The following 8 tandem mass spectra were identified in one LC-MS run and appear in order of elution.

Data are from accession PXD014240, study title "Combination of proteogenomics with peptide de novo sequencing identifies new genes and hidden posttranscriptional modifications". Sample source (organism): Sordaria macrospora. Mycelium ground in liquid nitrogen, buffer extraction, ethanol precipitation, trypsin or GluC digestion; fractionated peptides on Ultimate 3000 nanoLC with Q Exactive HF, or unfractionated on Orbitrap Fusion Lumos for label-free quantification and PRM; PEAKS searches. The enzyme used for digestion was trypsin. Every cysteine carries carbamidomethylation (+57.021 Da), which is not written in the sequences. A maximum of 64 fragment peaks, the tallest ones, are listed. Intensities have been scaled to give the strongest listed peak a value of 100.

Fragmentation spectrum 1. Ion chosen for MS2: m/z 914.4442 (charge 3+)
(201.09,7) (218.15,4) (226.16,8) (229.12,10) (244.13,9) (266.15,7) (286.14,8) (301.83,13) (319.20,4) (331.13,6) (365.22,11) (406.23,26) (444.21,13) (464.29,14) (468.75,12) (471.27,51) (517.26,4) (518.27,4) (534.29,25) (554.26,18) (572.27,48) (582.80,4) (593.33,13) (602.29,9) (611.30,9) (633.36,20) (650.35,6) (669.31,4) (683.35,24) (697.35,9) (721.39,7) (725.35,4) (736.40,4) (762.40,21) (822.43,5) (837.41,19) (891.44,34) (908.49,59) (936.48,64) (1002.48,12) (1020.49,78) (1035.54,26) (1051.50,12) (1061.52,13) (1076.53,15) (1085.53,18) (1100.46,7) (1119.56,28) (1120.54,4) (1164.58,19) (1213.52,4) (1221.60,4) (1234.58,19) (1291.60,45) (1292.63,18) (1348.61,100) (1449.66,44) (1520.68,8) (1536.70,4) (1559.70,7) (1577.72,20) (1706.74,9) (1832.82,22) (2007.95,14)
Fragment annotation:
218.15 → y2
319.20 → y3
406.23 → y4
534.29 → y5
633.36 → y6
762.40 → y7
891.44 → y8
1020.49 → y9
1119.56 → y10
1234.58 → y11
1291.60 → y12
1348.61 → y13
1449.66 → y14
725.35 → y14(2+)
1520.68 → y15
1577.72 → y16
1706.74 → y17
1085.53 → y22(2+)
201.09 → b2
444.21 → b4
572.27 → b5
669.31 → b6
837.41 → b8
936.48 → b9
468.75 → b9(2+)
1035.54 → b10
518.27 → b10(2+)
1164.58 → b11
582.80 → b11(2+)
1221.60 → b12
611.30 → b12(2+)
1292.63 → b13
697.35 → b14(2+)
517.26 → y5-NH3
1002.48 → y9-H2O
1559.70 → y16-H2O
1076.53 → y22-H2O(2+)
554.26 → b5-H2O
602.29 → b12-H2O(2+)
229.12 → internal VE
244.13 → internal DK
266.15 → internal PPA
286.14 → internal VEG
331.13 → internal TGGD
365.22 → internal PPAV
464.29 → internal PPAVV
593.33 → internal PPAVVE
Top candidate: AEDKQPPAVVEGATGGDVEEEVQSTAK [almost certain, 99%]
Mass error: +2.5 ppm
Species: Sordaria macrospora
Probable co-eluting peptide: GYGAGTIIGGTKEPDNWDPKPDPQAR, 3+, precursor 914.11. Ions: y4 471.27, y6 683.35, y8 908.49, y18 2007.95

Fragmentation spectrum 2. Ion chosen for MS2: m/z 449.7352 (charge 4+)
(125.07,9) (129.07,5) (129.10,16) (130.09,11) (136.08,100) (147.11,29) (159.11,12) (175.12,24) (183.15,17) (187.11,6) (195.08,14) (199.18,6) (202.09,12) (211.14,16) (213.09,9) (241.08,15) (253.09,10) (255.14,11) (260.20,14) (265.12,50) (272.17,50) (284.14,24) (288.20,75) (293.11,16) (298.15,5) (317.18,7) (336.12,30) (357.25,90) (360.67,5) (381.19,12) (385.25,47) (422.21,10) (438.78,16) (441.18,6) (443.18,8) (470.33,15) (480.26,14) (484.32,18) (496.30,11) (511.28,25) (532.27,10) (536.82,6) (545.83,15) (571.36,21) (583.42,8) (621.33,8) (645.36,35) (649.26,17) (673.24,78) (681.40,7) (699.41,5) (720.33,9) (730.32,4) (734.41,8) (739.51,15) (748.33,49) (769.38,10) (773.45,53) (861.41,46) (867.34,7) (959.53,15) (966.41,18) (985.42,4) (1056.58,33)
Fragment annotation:
175.12 → y1
272.17 → y2
385.25 → y3
484.32 → y4
571.36 → y5
699.41 → y7
443.18 → b8(2+)
255.14 → y2-NH3
681.40 → y7-H2O
867.34 → b8-H2O
966.41 → b9-H2O
Top candidate: ESEVSHDTVLGASVIPR [highly likely, 90%]
Mass error: +0.3 ppm
Species: Sordaria macrospora
Probable co-eluting peptide: YEPWKIEDIR, 3+, precursor 450.24. Ions: y2 288.20, b2 293.11, y4 532.27, y5 645.36, y6 773.45, y7 959.53, y8 1056.58

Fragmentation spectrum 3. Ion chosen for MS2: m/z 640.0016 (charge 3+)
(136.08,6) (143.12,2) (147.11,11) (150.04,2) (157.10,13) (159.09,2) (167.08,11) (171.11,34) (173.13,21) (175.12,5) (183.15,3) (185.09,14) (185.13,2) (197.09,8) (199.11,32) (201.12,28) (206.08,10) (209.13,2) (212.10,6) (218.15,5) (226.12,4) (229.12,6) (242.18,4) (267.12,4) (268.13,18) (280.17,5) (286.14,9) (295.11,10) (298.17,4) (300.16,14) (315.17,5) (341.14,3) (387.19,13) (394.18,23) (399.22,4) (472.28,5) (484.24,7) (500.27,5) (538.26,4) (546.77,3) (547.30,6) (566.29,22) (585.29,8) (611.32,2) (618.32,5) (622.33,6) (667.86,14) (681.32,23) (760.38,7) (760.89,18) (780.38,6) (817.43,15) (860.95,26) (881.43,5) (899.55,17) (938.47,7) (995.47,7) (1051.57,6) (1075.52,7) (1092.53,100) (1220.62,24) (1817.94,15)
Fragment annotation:
147.11 → y1
218.15 → y2
566.29 → y5
681.32 → y6
780.38 → y7
881.43 → y8
995.47 → y9
1092.53 → y10
546.77 → y10(2+)
1220.62 → y11
760.38 → y14(2+)
199.11 → b2
286.14 → b3
399.22 → b4
585.29 → b6
201.12 → y2-NH3
315.17 → y3-NH3
1075.52 → y10-NH3
538.26 → y10-NH3(2+)
268.13 → b3-H2O
667.86 → b13-H2O(2+)
171.11 → a2
157.10 → internal PS-CO
167.08 → internal PS-H2O
185.09 → internal PS
185.13 → internal LA
212.10 → internal PN
229.12 → internal DI
242.18 → internal IK
280.17 → internal PSL-H2O
298.17 → internal PSL
300.16 → internal LAD
387.19 → internal SLAD
484.24 → internal PSLAD
Top candidate: TPSLADIKPNTVDSFNAK [almost certain, 99%]
Mass error: -0.7 ppm
Species: Sordaria macrospora

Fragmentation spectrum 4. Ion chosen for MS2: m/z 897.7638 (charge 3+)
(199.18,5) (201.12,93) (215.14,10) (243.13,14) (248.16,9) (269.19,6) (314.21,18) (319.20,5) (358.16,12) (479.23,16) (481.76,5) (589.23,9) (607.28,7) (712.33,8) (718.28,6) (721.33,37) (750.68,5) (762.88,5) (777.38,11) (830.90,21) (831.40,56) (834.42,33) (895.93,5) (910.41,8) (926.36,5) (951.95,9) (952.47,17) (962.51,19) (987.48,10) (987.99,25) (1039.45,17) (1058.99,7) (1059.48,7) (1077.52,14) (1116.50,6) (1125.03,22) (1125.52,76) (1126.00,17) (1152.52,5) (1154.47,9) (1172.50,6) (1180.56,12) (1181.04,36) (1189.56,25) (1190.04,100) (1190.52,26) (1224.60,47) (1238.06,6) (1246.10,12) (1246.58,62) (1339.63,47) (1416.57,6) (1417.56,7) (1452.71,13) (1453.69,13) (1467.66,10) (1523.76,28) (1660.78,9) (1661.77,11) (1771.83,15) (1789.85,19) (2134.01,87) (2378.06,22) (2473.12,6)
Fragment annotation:
248.16 → y2
319.20 → y3
479.23 → y4
607.28 → y5
721.33 → y6
834.42 → y7
962.51 → y8
481.76 → y8(2+)
1077.52 → y9
1224.60 → y10
1339.63 → y11
1452.71 → y12
1523.76 → y13
1660.78 → y14
830.90 → y14(2+)
1789.85 → y15
951.95 → y16(2+)
987.48 → y17(2+)
2134.01 → y18
1125.03 → y19(2+)
2378.06 → y20
1189.56 → y20(2+)
1246.10 → y21(2+)
201.12 → b2
314.21 → b3
1467.66 → b13
1771.83 → y15-H2O
1058.99 → y18-NH3(2+)
1116.50 → y19-NH3(2+)
1181.04 → y20-NH3(2+)
2473.12 → y21-H2O
215.14 → internal IE-CO
243.13 → internal IE
358.16 → internal IED
1661.77 → y14 M+1
Top candidate: SLIEDCALEHAIDFDKLNQCATK [almost certain, 99%]
Mass error: +0.6 ppm
Species: Sordaria macrospora

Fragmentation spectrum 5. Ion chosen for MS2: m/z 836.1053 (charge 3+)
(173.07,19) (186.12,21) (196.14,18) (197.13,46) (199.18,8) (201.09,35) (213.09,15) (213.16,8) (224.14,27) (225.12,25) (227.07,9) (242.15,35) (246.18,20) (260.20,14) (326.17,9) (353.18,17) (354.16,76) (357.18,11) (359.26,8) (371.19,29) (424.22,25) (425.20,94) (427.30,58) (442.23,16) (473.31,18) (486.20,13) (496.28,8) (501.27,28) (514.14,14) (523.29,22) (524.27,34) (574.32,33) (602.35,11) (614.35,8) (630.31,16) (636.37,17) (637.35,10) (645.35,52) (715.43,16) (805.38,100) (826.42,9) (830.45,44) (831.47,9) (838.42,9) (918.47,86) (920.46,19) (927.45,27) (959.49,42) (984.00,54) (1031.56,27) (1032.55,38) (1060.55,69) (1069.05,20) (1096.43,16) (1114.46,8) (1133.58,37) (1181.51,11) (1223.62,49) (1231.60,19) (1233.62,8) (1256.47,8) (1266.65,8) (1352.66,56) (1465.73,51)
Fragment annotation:
246.18 → y2
359.26 → y3
473.31 → y4
602.35 → y5
715.43 → y6
830.45 → y7
959.49 → y8
1060.55 → y9
1223.62 → y10
1352.66 → y11
1465.73 → y12
242.15 → b2
371.19 → b3
442.23 → b4
918.47 → y16-NH3(2+)
224.14 → b2-H2O
225.12 → b2-NH3
353.18 → b3-H2O
354.16 → b3-NH3
424.22 → b4-H2O
425.20 → b4-NH3
523.29 → b5-H2O
524.27 → b5-NH3
636.37 → b6-H2O
637.35 → b6-NH3
838.42 → b8-H2O
1266.65 → b12-NH3
186.12 → internal GK
201.09 → internal EA
213.16 → internal VL
Top candidate: QLEAVLSDGKIEYTEDLENLVK [almost certain, 99%]
Mass error: +3.6 ppm
Species: Sordaria macrospora

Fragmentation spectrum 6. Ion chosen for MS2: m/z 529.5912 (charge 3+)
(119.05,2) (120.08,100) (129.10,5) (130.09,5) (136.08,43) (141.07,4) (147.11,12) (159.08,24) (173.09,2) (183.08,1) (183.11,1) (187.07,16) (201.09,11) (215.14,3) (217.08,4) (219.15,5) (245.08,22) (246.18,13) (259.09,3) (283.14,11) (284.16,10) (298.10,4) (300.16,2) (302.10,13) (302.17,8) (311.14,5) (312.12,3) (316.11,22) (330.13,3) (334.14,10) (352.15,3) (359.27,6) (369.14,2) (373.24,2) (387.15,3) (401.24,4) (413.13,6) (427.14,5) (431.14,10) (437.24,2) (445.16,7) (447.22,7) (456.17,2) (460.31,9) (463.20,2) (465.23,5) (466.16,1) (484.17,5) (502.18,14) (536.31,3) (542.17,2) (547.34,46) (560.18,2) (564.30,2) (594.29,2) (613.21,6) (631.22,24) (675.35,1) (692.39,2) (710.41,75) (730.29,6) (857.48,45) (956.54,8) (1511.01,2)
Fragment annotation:
147.11 → y1
246.18 → y2
359.27 → y3
460.31 → y4
547.34 → y5
710.41 → y6
857.48 → y7
956.54 → y8
187.07 → b2
302.10 → b3
431.14 → b4
502.18 → b5
631.22 → b6
730.29 → b7
129.10 → y1-H2O
130.09 → y1-NH3
692.39 → y6-H2O
413.13 → b4-H2O
484.17 → b5-H2O
613.21 → b6-H2O
159.08 → a2
173.09 → internal EA-CO
183.08 → internal EA-H2O
201.09 → internal EA
215.14 → internal TL
217.08 → internal DE-CO
245.08 → internal DE
283.14 → internal FY-CO
284.16 → internal STL-H2O
298.10 → internal ADE-H2O
300.16 → internal AEV
302.17 → internal STL
311.14 → internal FY
312.12 → internal EAE-H2O
316.11 → internal ADE
330.13 → internal EAE
334.14 → internal YST-H2O
352.15 → internal YST
387.15 → internal ADEA
401.24 → internal STLV
445.16 → internal DEAE
447.22 → internal AEVF
465.23 → internal YSTL
120.08 → immonium F
136.08 → immonium Y
Top candidate: DADEAEVFYSTLVK [almost certain, 99%]
Mass error: +0.4 ppm
Species: Sordaria macrospora

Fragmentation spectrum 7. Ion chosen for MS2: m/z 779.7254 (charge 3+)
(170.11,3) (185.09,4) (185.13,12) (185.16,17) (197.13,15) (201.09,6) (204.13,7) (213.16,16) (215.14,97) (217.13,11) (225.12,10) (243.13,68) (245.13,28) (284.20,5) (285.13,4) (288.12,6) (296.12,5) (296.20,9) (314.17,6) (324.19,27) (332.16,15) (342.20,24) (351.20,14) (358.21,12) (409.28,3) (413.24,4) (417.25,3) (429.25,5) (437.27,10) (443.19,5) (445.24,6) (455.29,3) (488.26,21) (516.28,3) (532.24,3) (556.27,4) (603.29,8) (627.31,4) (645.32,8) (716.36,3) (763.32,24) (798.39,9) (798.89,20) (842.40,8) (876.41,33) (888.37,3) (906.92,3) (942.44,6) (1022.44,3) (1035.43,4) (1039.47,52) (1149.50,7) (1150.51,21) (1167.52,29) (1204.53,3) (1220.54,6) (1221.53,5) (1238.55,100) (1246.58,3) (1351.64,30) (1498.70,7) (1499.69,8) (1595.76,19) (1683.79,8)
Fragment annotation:
204.13 → y2
351.20 → y3
488.26 → y4
603.29 → y5
763.32 → y6
876.41 → y7
1039.47 → y8
1167.52 → y9
1238.55 → y10
1351.64 → y11
1498.70 → y12
1595.76 → y13
798.39 → y13(2+)
243.13 → b2
342.20 → b3
455.29 → b4
1022.44 → y8-NH3
1149.50 → y9-H2O
1220.54 → y10-H2O
1221.53 → y10-NH3
225.12 → b2-H2O
324.19 → b3-H2O
437.27 → b4-H2O
215.14 → a2
185.09 → internal SP
185.13 → internal LA
185.16 → internal IV-CO
201.09 → internal AE
213.16 → internal IV
217.13 → internal PF-CO
245.13 → internal PF
284.20 → internal VLA
285.13 → internal HF
288.12 → internal AES
314.17 → internal LAE
332.16 → internal SPF
358.21 → internal PFI
413.24 → internal VLAE
429.25 → internal PFIA
445.24 → internal SPFI
Top candidate: EIVLAESPFIAQYLCDHFGK [almost certain, 99%]
Mass error: +1.4 ppm
Species: Sordaria macrospora

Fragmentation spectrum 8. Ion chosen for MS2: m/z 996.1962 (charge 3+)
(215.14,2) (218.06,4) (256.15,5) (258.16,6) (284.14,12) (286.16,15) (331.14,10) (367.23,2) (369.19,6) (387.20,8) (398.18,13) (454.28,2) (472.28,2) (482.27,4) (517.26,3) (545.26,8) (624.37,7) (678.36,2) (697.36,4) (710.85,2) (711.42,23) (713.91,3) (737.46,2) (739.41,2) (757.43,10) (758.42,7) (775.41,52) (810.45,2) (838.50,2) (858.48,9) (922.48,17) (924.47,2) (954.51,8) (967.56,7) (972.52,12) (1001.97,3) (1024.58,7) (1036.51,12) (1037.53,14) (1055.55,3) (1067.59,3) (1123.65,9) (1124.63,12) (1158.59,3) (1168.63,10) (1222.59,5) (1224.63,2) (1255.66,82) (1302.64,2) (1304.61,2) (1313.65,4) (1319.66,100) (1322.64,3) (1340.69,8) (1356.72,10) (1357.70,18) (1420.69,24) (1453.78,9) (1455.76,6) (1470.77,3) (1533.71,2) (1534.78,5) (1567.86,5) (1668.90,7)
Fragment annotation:
678.36 → y6
775.41 → y7
922.48 → y8
1036.51 → y9
1222.59 → y10
1319.66 → y11
1420.69 → y12
710.85 → y12(2+)
286.16 → b2
387.20 → b3
757.43 → b6
967.56 → b8
1024.58 → b9
1123.65 → b10
1340.69 → b12
1453.78 → b13
858.48 → y8-CH4SO
972.52 → y9-CH4SO
1255.66 → y11-CH4SO
1302.64 → y11-NH3
369.19 → b3-H2O
482.27 → b4-H2O
739.41 → b6-H2O
258.16 → a2
215.14 → internal TI
218.06 → internal CG
256.15 → internal PW-CO
284.14 → internal PW
331.14 → internal CGL
367.23 → internal PIGV
398.18 → internal PWN
472.28 → internal TIKE
Top candidate: VWTIKEPIGVCGLITPWNFPAAM(ox)ITR [almost certain, 99%]
Mass error: +2.0 ppm
Species: Sordaria macrospora